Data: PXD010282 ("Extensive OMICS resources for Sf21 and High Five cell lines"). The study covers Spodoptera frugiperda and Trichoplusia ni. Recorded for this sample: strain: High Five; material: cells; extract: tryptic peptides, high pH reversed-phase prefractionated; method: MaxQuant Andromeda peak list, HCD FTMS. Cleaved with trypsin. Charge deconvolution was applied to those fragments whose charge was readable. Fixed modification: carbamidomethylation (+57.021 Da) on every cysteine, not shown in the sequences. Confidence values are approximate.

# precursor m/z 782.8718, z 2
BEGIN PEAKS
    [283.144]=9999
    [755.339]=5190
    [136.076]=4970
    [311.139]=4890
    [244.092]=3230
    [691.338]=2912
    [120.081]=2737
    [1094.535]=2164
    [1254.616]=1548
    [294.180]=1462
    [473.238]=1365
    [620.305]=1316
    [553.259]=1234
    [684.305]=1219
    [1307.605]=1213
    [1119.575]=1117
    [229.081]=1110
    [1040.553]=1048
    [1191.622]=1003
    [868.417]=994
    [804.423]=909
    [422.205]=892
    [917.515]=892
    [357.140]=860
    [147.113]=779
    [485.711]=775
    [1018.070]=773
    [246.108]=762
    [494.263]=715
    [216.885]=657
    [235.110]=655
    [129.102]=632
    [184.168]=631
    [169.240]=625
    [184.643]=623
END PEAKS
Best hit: FYASDLIAFDQM[Oxidation]K (99%)
Molecular formula: C72H105N15O22S
Calculated mass: 1563.7279 Da
Protein: Protein argonaute-2-like (LOC113497680, A0A7E5VYF7)
Residues: 318-330
Taxon: Trichoplusia ni
Observed mass: 1563.729 Da
Assignments:
147.11: y1+
422.21: y3+
684.31: y5+
755.34: y6+
868.42: y7+
1254.62: y11+
311.14: b2+
129.10: y1-H2O+
473.24: y4-CH4SO+
620.31: y5-CH4SO+
691.34: y6-CH4SO+
804.42: y7-CH4SO+
917.52: y8-CH4SO+
1119.58: y10-CH4SO+
283.14: a2+
244.09: DQ internal
120.08: imm F
136.08: imm Y